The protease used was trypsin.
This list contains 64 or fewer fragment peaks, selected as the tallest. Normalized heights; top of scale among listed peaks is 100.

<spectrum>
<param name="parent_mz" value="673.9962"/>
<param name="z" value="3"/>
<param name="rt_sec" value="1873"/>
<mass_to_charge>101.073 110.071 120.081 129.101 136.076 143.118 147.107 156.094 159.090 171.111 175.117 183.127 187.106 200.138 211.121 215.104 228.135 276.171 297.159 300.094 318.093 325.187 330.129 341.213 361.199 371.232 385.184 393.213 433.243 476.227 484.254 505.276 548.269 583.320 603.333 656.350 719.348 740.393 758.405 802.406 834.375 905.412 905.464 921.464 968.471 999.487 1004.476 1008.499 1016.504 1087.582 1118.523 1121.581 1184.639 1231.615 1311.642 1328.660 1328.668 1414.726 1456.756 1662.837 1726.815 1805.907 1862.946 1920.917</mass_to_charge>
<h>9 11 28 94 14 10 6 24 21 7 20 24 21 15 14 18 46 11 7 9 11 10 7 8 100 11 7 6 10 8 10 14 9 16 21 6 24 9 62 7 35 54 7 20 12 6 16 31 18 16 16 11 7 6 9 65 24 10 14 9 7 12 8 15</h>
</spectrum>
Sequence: VDDSFKPLNVADDKDWR (prob. 99%)
Mods: none; Calculated mass: 2018.9698 Da; Precursor mass error: -1.5 ppm; Intensity explained: 50%; Backbone bonds with an ion: 15 of 16; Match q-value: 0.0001; Stretches of unproven order: D13-K14
Peak annotations:
| m/z | ion |
|---|---|
| 120.081 | Imm-F |
| 159.090 | Imm-W |
| 175.117 | y1 |
| 187.106 | a2 |
| 200.138 | LN-CO internal |
| 215.104 | b2 |
| 228.135 | LN internal |
| 276.171 | FK internal |
| 318.093 | DDS internal |
| 325.187 | PLN internal |
| 330.129 | b3 |
| 361.199 | y2 |
| 476.227 | y3 |
| 719.348 | y5 |
| 802.406 | y13++ |
| 834.375 | y6 |
| 905.412 | y7 |
| 999.487 | b9-NH3 |
| 1004.476 | y8 |
| 1016.504 | b9 |
| 1118.523 | y9 |
| 1231.615 | y10 |
| 1311.642 | y11-NH3 |
| 1328.660 | y11 |
| 1456.756 | y12 |
| 1920.917 | y16 |